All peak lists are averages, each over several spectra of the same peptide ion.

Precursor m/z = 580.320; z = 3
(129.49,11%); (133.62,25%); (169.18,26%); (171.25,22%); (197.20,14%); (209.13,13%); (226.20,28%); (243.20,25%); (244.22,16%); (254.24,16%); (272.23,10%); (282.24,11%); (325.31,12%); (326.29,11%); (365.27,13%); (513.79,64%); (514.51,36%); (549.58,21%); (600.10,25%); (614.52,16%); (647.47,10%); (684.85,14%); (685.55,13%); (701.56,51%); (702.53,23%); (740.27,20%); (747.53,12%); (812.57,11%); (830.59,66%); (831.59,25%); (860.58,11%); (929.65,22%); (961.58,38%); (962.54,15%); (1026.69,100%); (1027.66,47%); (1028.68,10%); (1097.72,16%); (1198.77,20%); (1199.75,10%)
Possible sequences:
1. NQQGITAPVESTLRPK (prob. 99%)
Mods: none | Formula: C74H127N23O25 | Monoisotopic mass: 1737.9373 Da | Matched intensity: 64% | Bonds covered: 10 of 15 | Order not fixed by the main ion series: N1-Q2, G4-I5, T12-R14, P15-K16
Peak annotations:
| m/z | ion |
|---|---|
| 1026.69 | y(9) |
| 830.59 | y(7) |
| 513.79 | y(9)++ |
| 701.56 | y(6) |
| 1027.66 | y(9) isotope |
| 226.20 | b(2)-NH3 or y(2)-H2O |
| 831.59 | y(7) isotope |
| 243.20 | b(2) |
| 600.10 | y(11)++ |
| 702.53 | y(6) isotope |
| 929.65 | y(8) |
| 549.58 | y(10)++ |
| 1198.77 | y(11) |
| 1097.72 | y(10) |
| 244.22 | y(2) |
| 614.52 | y(5) |
| 684.85 | y(13)++ |
| 812.57 | y(7)-H2O |
| 647.47 | y(12)-H2O++ |
| 1199.75 | y(11) isotope |

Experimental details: Source species: Zea mays. Fragmentation mode: HCD. Low-resolution MS/MS; allow 0.5 m/z on fragment masses.